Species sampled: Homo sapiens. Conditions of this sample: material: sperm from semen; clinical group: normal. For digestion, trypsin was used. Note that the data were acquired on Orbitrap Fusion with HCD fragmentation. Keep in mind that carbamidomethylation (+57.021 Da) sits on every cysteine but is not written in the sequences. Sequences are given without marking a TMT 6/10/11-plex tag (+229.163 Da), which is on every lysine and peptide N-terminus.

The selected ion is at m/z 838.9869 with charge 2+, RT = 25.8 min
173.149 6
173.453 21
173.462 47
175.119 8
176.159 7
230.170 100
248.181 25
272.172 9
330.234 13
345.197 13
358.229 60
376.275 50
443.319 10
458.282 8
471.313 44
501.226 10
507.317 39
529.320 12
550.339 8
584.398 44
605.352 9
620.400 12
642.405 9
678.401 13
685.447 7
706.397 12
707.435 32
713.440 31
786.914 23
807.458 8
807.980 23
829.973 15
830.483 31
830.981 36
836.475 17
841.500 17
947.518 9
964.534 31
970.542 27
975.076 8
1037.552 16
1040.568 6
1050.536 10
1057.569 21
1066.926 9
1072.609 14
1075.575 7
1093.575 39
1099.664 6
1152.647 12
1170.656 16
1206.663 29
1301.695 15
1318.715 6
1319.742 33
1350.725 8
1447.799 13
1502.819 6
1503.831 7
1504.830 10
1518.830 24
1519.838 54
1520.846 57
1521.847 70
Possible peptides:
1. QLLEQESIMK, probability 99%
Modifications: only the fixed ones
Theoretical neutral mass: 1675.9584 Da
Precursor mass error: +0.5 ppm
Share of listed intensity explained: 51%
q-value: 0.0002
Source protein: Sperm-associated antigen 17 (SPAG17, Q6Q759)
Protein's organism: Homo sapiens
Precursor neutral mass: 1675.959 Da
Residues whose order the peaks leave open: none
Matched peaks: 230.170 [tag ion], 330.234 [a1], 358.229 [b1], 376.275 [y1], 443.319 [a2], 471.313 [b2], 507.317 [y2], 584.398 [b3], 620.400 [y3], 685.447 [a4], 707.435 [y4], 713.440 [b4], 836.475 [y5], 841.500 [b5], 964.534 [y6], 970.542 [b6], 1057.569 [b7], 1075.575 [y7-H2O], 1093.575 [y7], 1152.647 [b8-H2O], 1170.656 [b8], 1206.663 [y8], 1301.695 [b9], 1319.742 [y9]